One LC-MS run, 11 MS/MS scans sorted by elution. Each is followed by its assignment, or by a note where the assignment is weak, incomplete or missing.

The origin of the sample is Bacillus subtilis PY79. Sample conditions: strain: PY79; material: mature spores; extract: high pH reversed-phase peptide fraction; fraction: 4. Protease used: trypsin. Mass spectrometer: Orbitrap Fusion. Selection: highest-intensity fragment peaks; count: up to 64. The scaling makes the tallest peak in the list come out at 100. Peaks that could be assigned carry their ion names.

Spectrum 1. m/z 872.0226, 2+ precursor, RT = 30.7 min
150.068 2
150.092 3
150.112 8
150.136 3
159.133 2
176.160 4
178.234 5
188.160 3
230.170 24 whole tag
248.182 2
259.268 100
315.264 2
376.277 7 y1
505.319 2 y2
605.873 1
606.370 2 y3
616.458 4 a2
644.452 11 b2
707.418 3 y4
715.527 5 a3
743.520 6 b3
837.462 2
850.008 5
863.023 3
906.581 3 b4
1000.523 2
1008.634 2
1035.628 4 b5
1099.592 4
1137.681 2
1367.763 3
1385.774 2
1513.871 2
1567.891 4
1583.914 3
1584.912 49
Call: (tmt)-GK(tmt)VYETTEK(tmt) selected as M+1 (0.99)
PTMs: a TMT 6/10/11-plex tag on the N-terminus, a TMT 6/10/11-plex tag on K2 and a TMT 6/10/11-plex tag on K9 | Formula: C70[13C]12H135N14[15N]3O23 | Share of listed intensity explained: 25% | Bond coverage: 7 of 8 | Precursor neutral mass: 1742.031 Da (M+1 peak)

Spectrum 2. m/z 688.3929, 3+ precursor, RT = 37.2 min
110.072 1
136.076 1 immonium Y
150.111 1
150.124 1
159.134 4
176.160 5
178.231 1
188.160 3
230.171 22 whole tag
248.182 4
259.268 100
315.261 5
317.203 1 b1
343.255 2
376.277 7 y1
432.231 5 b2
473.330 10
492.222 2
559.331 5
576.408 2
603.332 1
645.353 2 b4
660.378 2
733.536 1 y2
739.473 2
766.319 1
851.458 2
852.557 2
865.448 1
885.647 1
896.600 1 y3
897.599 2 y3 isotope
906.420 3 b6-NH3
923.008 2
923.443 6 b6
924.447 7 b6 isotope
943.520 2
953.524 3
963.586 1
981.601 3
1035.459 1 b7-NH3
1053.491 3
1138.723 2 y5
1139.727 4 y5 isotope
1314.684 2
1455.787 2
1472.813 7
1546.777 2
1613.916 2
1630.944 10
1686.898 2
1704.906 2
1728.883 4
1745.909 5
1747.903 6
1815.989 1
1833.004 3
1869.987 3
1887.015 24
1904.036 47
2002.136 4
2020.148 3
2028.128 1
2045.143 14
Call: (tmt)-SDGRYDEIYK(tmt)K(tmt) selected as M+2 (0.90)
PTMs: a TMT 6/10/11-plex tag on the N-terminus, a TMT 6/10/11-plex tag on K10 and a TMT 6/10/11-plex tag on K11 | Formula: C84[13C]12H152N19[15N]3O27 | Share of listed intensity explained: 17% | Bond coverage: 7 of 10 | Precursor neutral mass: 2062.157 Da (M+2 peak)

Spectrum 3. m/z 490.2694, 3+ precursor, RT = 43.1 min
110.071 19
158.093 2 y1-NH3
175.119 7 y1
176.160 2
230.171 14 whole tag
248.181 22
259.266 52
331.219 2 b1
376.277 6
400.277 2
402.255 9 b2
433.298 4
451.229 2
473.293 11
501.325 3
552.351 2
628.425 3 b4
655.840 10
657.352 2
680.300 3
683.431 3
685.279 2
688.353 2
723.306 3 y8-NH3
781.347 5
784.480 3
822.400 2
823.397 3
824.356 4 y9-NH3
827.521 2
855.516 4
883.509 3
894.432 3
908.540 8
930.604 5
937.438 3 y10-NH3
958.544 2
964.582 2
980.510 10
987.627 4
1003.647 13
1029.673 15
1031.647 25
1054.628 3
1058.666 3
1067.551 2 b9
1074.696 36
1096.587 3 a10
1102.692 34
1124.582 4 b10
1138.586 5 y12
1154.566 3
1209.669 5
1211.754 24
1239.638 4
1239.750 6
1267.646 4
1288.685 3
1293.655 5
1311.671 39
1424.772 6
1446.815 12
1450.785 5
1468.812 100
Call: (tmt)-TAIITGGDSGIGR with a sodium ion in place of a proton (+21.982 Da) (unlocalised) (0.40) / anything else (0.60)
Precursor neutral mass: 1467.786 Da

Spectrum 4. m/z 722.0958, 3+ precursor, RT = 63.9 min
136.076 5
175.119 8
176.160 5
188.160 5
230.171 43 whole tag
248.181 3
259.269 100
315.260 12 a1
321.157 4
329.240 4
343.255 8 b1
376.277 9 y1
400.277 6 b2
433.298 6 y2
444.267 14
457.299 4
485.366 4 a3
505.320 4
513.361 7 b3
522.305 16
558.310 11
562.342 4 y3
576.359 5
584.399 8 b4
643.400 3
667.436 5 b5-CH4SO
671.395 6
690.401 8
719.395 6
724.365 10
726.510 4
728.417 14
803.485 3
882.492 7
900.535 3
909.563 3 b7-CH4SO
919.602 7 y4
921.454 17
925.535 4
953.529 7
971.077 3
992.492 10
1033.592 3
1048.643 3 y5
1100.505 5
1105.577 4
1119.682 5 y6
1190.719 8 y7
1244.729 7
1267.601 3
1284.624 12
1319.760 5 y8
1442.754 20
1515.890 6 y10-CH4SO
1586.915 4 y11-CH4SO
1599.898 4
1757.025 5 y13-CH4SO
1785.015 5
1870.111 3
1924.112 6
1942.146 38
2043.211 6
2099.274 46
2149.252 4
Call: (tmt)-IGLAM(ox)IEAAEK(tmt)EGK(tmt) selected as M+1 (0.99)
PTMs: a TMT 6/10/11-plex tag on the N-terminus, oxidation on M5, a TMT 6/10/11-plex tag on K11 and a TMT 6/10/11-plex tag on K14 | Formula: C87[13C]12H170N19[15N]3O28S | Share of listed intensity explained: 25% | Bond coverage: 12 of 13 | Precursor neutral mass: 2163.266 Da (M+1 peak)

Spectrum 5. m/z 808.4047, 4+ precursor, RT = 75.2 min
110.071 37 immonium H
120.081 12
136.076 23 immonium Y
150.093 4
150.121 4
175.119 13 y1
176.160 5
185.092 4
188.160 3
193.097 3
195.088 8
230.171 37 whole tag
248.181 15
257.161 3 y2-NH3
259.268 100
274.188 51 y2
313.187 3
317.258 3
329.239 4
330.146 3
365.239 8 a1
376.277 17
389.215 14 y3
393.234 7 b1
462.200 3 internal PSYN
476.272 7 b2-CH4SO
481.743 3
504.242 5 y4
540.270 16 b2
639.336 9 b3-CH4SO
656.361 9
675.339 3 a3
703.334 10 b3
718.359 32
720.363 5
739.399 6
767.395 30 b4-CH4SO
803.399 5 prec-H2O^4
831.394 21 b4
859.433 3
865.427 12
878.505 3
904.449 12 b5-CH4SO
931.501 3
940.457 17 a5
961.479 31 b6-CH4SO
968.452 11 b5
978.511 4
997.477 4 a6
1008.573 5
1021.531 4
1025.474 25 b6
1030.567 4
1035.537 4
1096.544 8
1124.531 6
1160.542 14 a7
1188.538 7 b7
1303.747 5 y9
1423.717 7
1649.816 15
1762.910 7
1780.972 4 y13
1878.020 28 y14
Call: (tmt)-YM(ox)YQHGYYPSYNLSELLK(tmt)N(deam)DVR selected as M+2 (0.90)
PTMs: a TMT 6/10/11-plex tag on the N-terminus, oxidation on M2, a TMT 6/10/11-plex tag on K18 and deamidation on N19 | Formula: C142[13C]8H220N32[15N]2O43S | Share of listed intensity explained: 58% | Bond coverage: 14 of 21 | Precursor neutral mass: 3229.590 Da (M+2 peak)

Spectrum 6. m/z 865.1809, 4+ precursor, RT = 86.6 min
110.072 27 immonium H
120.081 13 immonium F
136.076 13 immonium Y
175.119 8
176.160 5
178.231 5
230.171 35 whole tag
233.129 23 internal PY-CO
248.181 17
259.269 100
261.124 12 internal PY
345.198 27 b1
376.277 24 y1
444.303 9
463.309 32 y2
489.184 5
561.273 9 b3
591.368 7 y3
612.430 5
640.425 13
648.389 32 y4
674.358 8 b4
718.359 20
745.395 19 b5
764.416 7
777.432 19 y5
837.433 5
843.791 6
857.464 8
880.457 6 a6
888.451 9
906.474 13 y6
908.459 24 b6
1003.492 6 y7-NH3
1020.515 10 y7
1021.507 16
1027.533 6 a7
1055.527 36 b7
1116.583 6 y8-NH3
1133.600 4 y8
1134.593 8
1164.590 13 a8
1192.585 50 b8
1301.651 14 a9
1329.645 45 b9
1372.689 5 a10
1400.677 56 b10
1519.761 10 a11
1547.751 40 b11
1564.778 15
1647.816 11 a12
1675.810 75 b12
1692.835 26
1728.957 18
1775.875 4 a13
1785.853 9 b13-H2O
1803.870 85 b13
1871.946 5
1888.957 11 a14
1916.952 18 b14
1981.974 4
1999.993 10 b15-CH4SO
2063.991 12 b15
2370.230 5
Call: (tmt)-N(deam)SELAYFHHAFQQIM(ox)PYLNEEGQSK(tmt) selected as M+1 (0.85) / anything else (0.15)
PTMs: a TMT 6/10/11-plex tag on the N-terminus, deamidation on N1, oxidation on M15 and a TMT 6/10/11-plex tag on K25 | Formula: C150[13C]8H232N36[15N]2O47S | Share of listed intensity explained: 73% | Bond coverage: 22 of 24 | Precursor neutral mass: 3456.694 Da (M+1 peak)

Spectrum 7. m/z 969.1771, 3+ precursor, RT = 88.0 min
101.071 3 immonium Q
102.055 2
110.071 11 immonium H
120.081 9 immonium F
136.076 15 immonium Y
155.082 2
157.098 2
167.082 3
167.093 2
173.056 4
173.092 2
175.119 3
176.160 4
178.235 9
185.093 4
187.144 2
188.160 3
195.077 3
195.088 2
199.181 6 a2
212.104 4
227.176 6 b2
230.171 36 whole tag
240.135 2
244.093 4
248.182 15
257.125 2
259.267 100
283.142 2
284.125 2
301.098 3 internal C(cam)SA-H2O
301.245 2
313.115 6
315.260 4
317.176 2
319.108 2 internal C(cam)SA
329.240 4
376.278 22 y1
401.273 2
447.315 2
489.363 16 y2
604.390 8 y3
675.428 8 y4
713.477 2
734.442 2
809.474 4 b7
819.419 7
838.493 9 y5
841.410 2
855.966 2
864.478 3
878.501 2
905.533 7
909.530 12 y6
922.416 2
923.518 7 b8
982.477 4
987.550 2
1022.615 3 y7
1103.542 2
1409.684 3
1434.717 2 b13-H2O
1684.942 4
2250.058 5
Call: ILIFGHQNPDTDTIC(cam)SAIAYADLK(tmt) (0.90)
PTMs: carbamidomethylation on C15 and a TMT 6/10/11-plex tag on K24 | Formula: C127[13C]4H206N31[15N]O40S | Precursor mass error: +6.9 ppm | Share of listed intensity explained: 42% | Bond coverage: 10 of 23 | Precursor neutral mass: 2904.509 Da

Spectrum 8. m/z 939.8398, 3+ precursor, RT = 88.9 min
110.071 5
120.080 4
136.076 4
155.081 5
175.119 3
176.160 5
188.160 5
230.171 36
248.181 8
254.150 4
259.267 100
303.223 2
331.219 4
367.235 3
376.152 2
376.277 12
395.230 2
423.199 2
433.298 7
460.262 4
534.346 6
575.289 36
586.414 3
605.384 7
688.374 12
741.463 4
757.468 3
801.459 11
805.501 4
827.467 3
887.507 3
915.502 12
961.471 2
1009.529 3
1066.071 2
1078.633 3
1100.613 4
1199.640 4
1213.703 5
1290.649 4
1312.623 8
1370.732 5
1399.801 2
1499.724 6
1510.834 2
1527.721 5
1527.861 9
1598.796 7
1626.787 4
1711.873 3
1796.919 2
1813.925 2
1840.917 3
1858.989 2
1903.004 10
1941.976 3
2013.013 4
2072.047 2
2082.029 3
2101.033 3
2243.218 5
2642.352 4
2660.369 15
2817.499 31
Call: no confident match
Precursor neutral mass: 2816.498 Da

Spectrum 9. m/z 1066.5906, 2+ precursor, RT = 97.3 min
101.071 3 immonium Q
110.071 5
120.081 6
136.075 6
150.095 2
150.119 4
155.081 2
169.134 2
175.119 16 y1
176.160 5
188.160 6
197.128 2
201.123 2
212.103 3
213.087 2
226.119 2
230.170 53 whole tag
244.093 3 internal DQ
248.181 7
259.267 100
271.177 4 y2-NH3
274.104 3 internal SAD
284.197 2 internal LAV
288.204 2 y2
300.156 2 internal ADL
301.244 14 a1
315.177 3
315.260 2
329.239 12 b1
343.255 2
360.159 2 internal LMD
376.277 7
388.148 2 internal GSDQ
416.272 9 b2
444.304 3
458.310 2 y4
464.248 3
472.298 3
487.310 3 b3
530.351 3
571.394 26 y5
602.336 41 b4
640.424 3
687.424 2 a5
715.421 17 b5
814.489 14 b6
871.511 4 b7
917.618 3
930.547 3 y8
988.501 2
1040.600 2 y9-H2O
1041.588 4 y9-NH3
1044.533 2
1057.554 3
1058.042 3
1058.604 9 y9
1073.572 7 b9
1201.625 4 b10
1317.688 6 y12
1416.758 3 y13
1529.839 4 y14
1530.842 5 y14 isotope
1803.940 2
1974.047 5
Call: (tmt)-VSADLVGSDQLMDLAVLR selected as M+1 (0.99)
PTMs: a TMT 6/10/11-plex tag on the N-terminus | Formula: C89[13C]4H160N23[15N]O30S | Share of listed intensity explained: 58% | Bond coverage: 13 of 17 | Precursor neutral mass: 2131.167 Da (M+1 peak)

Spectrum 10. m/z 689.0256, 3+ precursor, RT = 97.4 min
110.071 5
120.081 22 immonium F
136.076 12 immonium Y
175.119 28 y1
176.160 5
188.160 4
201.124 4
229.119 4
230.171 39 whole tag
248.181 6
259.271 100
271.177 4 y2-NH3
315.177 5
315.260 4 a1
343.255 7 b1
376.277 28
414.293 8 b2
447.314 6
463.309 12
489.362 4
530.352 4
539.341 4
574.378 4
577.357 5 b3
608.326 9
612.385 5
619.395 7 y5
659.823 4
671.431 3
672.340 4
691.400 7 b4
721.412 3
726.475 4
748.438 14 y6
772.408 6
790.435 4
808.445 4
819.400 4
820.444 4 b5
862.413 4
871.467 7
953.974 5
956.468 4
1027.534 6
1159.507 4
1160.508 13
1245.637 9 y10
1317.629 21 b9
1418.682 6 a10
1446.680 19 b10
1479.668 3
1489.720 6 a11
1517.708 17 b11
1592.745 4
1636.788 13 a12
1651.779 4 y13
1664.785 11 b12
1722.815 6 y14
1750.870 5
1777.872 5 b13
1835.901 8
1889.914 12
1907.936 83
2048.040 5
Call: (tmt)-LAYNENVFDEAFILR with a sodium ion in place of a proton (+21.982 Da); the site is not settled (0.90)
Precursor neutral mass: 2064.055 Da

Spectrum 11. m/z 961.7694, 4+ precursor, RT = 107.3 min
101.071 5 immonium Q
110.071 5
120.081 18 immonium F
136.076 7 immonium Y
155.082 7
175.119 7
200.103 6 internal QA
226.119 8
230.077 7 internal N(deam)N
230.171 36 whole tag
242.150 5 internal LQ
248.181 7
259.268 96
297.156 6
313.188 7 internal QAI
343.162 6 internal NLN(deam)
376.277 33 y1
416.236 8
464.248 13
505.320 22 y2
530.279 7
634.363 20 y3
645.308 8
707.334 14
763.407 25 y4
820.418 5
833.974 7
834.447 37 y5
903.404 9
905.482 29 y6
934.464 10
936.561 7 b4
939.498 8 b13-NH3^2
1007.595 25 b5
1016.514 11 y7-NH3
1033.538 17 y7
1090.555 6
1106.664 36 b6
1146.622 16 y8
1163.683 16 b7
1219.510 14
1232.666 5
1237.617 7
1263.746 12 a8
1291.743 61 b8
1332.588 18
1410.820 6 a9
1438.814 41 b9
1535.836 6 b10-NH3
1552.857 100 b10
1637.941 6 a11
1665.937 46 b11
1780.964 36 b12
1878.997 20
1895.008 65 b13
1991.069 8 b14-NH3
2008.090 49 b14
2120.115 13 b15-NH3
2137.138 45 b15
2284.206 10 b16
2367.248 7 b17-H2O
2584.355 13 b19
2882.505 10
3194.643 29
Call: (tmt)-EK(tmt)GYAVGQFNLN(deam)NLEFTQAILQAAEEEK(tmt) selected as M+1 (0.90)
PTMs: a TMT 6/10/11-plex tag on the N-terminus, a TMT 6/10/11-plex tag on K2, deamidation on N12 and a TMT 6/10/11-plex tag on K28 | Formula: C164[13C]12H275N38[15N]3O54 | Share of listed intensity explained: 74% | Bond coverage: 22 of 27 | Precursor neutral mass: 3843.048 Da (M+1 peak)